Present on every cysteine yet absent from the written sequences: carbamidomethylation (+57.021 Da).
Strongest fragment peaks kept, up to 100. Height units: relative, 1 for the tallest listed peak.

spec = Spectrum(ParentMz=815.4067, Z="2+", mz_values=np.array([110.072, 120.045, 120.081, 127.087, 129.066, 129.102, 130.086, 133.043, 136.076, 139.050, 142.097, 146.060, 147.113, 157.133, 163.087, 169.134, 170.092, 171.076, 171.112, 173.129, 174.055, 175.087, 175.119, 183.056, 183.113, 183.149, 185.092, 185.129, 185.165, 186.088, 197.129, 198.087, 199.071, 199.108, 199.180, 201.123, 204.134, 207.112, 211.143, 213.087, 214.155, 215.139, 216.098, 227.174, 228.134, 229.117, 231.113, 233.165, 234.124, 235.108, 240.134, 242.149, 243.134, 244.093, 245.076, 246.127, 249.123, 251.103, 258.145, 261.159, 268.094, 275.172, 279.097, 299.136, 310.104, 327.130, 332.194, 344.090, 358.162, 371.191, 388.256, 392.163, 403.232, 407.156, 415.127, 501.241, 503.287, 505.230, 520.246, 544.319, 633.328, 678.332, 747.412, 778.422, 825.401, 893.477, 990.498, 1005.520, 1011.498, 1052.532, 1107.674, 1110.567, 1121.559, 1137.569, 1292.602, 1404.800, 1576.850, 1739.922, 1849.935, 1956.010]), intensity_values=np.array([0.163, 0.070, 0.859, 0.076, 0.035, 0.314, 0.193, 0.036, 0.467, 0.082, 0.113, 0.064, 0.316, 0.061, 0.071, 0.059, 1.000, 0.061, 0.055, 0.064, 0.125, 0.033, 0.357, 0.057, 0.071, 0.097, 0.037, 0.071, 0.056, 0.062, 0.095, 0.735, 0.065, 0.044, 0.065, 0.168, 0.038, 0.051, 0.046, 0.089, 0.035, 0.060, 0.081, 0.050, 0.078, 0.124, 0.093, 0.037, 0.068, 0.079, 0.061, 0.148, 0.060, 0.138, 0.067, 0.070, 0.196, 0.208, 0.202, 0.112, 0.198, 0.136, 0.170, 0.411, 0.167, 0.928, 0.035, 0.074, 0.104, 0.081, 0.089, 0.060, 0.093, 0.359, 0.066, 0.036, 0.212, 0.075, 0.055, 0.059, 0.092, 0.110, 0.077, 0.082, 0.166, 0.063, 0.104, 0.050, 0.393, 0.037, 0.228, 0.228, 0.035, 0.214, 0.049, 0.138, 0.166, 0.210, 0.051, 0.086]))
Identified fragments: Imm-F = 120.081; Imm-Y = 136.076; y8 = 1011.498; b3 = 407.156; y1 = 175.119; y9 = 1110.567; a2 = 251.103; b2 = 279.097; y6 = 825.401; y5 = 678.332; b4 = 520.246
Assignment: DYQLVSVFFNNQR
Certainty: almost certain
Mods: none
Error: +2.5 ppm
Explained intensity: 23%
Bonds covered: 7 of 12
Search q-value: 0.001
Observed mass: 1628.799 Da

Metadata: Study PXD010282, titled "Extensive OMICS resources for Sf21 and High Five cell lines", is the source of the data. Species listed for the study: Spodoptera frugiperda and Trichoplusia ni. Conditions of this sample: strain: Sf21; material: cells; extract: tryptic peptides, high pH reversed-phase prefractionated; method: MaxQuant Andromeda peak list, HCD FTMS. The peptides come from proteins digested with trypsin. Charge deconvolution was applied to those fragments whose charge was readable.